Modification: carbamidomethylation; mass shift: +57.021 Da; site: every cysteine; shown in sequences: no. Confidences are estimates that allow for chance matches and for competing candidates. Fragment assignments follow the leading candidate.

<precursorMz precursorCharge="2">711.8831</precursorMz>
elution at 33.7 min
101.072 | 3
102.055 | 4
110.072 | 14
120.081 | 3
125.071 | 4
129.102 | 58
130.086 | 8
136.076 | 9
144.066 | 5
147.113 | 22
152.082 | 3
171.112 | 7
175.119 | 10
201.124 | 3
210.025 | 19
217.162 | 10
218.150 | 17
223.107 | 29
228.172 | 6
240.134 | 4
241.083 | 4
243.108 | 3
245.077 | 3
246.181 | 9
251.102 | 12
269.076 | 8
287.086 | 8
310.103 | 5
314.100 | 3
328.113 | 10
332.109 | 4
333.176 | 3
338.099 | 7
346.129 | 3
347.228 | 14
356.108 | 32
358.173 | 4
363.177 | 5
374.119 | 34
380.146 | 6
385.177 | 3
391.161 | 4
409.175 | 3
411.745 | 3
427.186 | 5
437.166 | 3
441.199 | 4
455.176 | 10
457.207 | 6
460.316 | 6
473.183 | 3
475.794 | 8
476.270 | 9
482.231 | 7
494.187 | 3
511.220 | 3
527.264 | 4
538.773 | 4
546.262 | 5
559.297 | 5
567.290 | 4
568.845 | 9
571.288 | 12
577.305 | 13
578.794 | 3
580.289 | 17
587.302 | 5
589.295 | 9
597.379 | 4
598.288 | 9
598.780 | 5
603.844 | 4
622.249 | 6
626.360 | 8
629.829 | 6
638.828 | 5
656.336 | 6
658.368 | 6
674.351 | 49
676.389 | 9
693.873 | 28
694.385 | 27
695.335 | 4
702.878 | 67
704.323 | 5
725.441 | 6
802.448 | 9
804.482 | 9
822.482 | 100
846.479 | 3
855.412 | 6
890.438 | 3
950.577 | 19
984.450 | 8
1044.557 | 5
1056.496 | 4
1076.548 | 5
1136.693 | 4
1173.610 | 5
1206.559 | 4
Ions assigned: 147.113 [y1 +K] | 246.181 [y2 +V] | 347.228 [y3 +T] | 460.316 [y4 +L] | 597.379 [y5 +H] | 725.441 [y7 +GA] | 822.482 [y8 +P] | 411.745 [y8++] | 950.577 [y9 +K] | 475.794 [y9++] | 1136.693 [y11 +SV] | 568.845 [y11++] | 626.360 [y12++ +D] | 287.086 [b2 +(+42.01)-ED] | 374.119 [b3 +S] | 473.183 [b4 +V] | 482.231 [b9++] | 1076.548 [b10 +L] | 538.773 [b10++] | 589.295 [b11++ +T] | 638.828 [b12++ +V] | 129.102 [y1-H2O] | 130.086 [y1-NH3] | 228.172 [y2-H2O] | 804.482 [y8-H2O] | 269.076 [b2-H2O] | 356.108 [b3-H2O] | 455.176 [b4-H2O] | 580.289 [b11-H2O++] | 629.829 [b12-H2O++] | 144.066 [a1] | 346.129 [a3] | 702.878 [p-H2O++] | 201.124 [int TV] | 363.177 [int PGAH] | 577.305 [int PGAHLT] | 102.055 [immonium E] | 110.072 [immonium H]
Call: (+42.01)-EDSVKPGAHLTVK, probability 0.75
Neutral mass: 1421.752 Da

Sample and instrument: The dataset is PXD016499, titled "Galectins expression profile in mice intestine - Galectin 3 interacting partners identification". The sample comes from Mus musculus. Experimental condition: strain: C57BL/6; material: jejunum enterocytes. Digestion protease: trypsin. The spectra were recorded with HCD fragmentation.